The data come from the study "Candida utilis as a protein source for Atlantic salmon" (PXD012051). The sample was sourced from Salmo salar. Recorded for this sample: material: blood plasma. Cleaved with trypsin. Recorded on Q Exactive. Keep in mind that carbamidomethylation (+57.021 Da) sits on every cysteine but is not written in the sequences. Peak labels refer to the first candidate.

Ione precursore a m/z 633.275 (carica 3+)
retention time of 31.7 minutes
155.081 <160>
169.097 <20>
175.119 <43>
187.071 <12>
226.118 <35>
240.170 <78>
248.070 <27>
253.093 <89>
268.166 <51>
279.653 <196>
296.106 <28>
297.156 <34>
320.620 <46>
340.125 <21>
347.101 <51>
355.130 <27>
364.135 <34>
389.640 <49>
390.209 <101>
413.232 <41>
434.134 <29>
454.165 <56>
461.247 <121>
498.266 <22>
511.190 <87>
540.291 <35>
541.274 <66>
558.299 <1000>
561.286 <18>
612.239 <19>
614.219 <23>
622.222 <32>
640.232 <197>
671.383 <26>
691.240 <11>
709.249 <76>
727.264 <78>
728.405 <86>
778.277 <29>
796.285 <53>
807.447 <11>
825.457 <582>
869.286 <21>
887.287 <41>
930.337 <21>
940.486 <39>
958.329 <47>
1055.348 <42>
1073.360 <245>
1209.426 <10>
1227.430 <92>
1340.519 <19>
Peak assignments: 175.119 [y1] | 390.209 [y4] | 461.247 [y5] | 558.299 [y6] | 279.653 [y6++] | 671.383 [y7] | 728.405 [y8] | 825.457 [y9] | 413.232 [y9++] | 940.486 [y10] | 253.093 [b2] | 340.125 [b3] | 454.165 [b5] | 511.190 [b6] | 640.232 [b7] | 320.620 [b7++] | 727.264 [b8] | 364.135 [b8++] | 887.287 [b9] | 958.329 [b10] | 1073.360 [b11] | 1227.430 [b13] | 614.219 [b13++] | 1340.519 [b14] | 540.291 [y6-H2O] | 541.274 [y6-NH3] | 807.447 [y9-H2O] | 622.222 [b7-H2O] | 709.249 [b8-H2O] | 355.130 [b8-H2O++] | 869.286 [b9-H2O] | 1055.348 [b11-H2O] | 1209.426 [b13-H2O] | 612.239 [a7] | 930.337 [a10] | 155.081 [internal PG] | 169.097 [internal PA] | 187.071 [internal GE] | 226.118 [internal PAG] | 248.070 [internal SC] | 268.166 [internal PGI] | 297.156 [internal PAGA] | 347.101 [internal CAD] | 434.134 [internal GESC]
Assignment: HDSGGGESCADPGIPAGASR, 99%
Calculated mass: 1896.8021 Da | Cleavages seen: 15 of 19 | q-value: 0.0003 | Protein's organism: Salmo salar | Observed mass: 1896.803 Da